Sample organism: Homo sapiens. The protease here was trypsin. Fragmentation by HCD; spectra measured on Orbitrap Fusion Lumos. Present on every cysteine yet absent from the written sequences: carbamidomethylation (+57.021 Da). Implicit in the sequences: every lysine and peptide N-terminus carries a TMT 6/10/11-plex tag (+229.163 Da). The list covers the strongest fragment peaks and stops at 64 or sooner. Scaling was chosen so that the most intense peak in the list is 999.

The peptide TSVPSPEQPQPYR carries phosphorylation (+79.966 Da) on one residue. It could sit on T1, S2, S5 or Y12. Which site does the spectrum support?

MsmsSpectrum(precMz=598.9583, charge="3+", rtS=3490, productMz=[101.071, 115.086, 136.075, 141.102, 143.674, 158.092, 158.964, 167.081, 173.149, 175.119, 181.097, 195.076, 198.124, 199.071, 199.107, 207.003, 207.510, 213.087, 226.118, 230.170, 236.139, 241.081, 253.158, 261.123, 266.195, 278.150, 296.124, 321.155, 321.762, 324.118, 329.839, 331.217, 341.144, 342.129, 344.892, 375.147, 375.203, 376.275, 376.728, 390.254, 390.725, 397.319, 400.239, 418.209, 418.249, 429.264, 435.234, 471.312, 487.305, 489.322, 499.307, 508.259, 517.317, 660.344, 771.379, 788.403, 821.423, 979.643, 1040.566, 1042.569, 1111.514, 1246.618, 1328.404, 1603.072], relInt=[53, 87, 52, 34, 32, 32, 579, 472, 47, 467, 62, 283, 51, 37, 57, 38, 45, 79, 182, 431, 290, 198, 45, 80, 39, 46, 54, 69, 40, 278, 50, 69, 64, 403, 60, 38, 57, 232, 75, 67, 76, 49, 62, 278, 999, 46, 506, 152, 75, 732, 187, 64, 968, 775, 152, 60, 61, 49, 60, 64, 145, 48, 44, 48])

It sits on S5: TSVPS(ph)PEQPQPYR. The ion evidence from b2 at 418.249 and b3 at 517.317 matches a modified S5 and not a modification on S2. Ion(s) b1 at 331.217, b2 at 418.249 and b3 at 517.317: match for S5, no match for T1. The observation of y3 at 435.234, y5 at 660.344 and y6 at 788.403 is consistent with S5 and inconsistent with Y12.

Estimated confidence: 99%
Explained peaks:
mz,ion
101.071,imm. Q
136.075,imm. Y
158.092,y1-NH3
175.119,y1
198.124,int QP-CO
226.118,int QP
230.170,whole tag
261.123,int PY
321.155,y2-NH3
331.217,b1
390.254,a2
400.239,b2-H2O
418.209,y3-NH3
418.249,b2
435.234,y3
489.322,a3
499.307,b3-H2O
517.317,b3
660.344,y5
771.379,y6-NH3
788.403,y6